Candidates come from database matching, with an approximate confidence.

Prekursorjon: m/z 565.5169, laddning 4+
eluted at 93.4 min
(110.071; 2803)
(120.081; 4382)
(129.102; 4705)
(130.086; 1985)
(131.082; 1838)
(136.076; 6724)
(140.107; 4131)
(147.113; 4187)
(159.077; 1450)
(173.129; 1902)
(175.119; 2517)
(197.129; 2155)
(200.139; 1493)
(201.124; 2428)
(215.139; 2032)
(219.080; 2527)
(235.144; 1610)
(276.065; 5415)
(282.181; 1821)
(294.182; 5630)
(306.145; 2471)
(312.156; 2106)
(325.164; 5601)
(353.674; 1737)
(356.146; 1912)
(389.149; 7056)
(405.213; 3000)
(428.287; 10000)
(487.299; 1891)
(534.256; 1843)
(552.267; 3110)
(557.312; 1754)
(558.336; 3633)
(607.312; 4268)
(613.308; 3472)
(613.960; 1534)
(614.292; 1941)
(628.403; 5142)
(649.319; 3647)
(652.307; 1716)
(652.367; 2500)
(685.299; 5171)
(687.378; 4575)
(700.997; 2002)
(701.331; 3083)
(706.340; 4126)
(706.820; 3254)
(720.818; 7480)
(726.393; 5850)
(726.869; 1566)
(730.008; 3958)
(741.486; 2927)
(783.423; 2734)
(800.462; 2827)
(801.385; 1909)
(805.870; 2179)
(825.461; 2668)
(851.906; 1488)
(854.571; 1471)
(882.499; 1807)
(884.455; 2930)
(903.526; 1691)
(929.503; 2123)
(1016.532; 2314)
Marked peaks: 147.11 [y1] | 294.18 [y2] | 552.27 [y4] | 649.32 [y5] | 325.16 [y5^2] | 706.34 [y6] | 353.67 [y6^2] | 851.91 [y15^2] | 613.96 [y16^3] | 701.00 [y18^3] | 730.01 [y19^3] | 159.08 [b2] | 306.15 [b3] | 685.30 [b12^2] | 720.82 [b13^2] | 805.87 [b15^2] | 129.10 [y1-18] | 130.09 [y1-17] | 405.21 [y3-18] | 534.26 [y4-18] | 131.08 [a2] | 356.15 [int. PEE] | 110.07 [imm. H] | 120.08 [imm. F] | 614.29 [y16^3 M+1] | 701.33 [y18^3 M+1]
Proposed peptide: ASFNHFDK(prop)DHGGALGPEEFK
Assignment confidence: leaning, 75%
Precursor neutral mass: 2258.038 Da

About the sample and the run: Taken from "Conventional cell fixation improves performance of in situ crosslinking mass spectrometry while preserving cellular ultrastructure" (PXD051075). Organisms in this study: Escherichia coli and Homo sapiens. Conditions of this sample: strain: A549; material: cells; treatment: no fixation; dose: 1 mM labeling reagent; time: 30 min labeling; medium: Ham's F-12K with 10% FBS. The sample was digested using trypsin. Instrument: Orbitrap Eclipse; fragmentation: HCD.